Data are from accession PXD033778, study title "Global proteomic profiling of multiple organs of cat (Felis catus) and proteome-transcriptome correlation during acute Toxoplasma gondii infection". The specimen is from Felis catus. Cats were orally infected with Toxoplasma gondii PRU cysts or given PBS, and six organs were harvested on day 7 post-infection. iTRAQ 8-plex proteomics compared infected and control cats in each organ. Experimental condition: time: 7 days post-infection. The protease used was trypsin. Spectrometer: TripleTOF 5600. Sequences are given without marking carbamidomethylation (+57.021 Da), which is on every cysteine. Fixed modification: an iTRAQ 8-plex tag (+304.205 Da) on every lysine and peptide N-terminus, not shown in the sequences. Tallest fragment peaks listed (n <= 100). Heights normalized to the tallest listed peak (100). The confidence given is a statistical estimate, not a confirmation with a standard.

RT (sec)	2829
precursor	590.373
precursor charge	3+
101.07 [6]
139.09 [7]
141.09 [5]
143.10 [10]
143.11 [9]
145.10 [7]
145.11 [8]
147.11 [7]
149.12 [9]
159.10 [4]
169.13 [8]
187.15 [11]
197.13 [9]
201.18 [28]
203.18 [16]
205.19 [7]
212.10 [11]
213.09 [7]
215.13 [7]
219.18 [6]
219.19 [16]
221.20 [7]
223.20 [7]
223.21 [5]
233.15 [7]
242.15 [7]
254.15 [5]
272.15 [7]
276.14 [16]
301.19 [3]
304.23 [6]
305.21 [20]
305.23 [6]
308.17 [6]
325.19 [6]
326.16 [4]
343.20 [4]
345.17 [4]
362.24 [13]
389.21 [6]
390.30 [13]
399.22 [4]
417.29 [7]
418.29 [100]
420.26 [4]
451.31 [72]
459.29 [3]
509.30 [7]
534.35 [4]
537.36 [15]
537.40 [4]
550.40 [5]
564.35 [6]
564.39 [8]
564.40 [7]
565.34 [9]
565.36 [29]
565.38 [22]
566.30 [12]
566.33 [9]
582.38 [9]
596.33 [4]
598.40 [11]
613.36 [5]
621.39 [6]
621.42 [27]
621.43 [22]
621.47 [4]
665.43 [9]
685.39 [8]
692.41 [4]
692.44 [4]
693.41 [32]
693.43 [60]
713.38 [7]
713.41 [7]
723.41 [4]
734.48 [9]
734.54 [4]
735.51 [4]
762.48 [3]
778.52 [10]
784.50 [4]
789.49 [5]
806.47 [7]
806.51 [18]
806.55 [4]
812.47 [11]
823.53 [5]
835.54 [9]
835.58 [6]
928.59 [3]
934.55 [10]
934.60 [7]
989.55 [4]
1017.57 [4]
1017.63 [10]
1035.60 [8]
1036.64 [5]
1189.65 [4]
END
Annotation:
- internal FQL, 389.21
- a1, 390.30
- b1, 418.29
- y1, 451.31
- a2, 537.36
- y2, 564.40
- b2, 565.36
- y3, 621.42
- a3, 665.43
- b3, 693.43
- b4-NH3, 789.49
- b4, 806.51
- y5, 835.54
- b5, 934.55
- b6, 1035.60
Possible sequences:
* LFQLQTLGLK | secure, 99%
PTMs: only the fixed ones | Calculated mass: 1768.1072 Da | Cleavages seen: 9 of 9 | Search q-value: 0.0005 | Observed mass: 1768.097 Da | Order taken from the database: none